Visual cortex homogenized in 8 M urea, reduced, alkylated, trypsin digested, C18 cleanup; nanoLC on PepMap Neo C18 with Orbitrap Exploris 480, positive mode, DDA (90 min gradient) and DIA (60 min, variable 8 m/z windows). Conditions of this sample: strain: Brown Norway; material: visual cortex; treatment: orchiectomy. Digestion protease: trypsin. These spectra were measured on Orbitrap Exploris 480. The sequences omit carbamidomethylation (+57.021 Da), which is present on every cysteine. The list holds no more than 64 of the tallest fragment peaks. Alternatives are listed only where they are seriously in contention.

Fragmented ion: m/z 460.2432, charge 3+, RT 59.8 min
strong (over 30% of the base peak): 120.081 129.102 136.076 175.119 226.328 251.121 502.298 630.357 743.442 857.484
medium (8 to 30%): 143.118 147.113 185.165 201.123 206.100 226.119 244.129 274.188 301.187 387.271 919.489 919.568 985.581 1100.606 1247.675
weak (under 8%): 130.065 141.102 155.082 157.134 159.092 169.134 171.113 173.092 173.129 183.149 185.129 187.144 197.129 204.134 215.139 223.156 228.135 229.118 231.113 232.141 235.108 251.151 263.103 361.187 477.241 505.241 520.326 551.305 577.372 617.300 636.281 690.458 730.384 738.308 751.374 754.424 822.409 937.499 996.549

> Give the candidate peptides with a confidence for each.
MFDKNLQDLVR
Assignment confidence: 99%

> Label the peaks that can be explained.
F immonium (120.081); y1 (175.119); internal DL-CO (201.123); internal NL (228.135); internal DL (229.118); internal FD-CO (235.108); internal DK (244.129); a2 (251.121); internal FD (263.103); y2 (274.188); y3 (387.271); y4 (502.298); internal FDKN (505.241); y5 (630.357); b5 (636.281); y6 (743.442); y7 (857.484); y8 (985.581); y9 (1100.606); y10 (1247.675)

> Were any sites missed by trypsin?
Yes, 1: after K4.

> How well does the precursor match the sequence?
The calculated value is m/z 460.2431, and the resulting error is +0.2 ppm.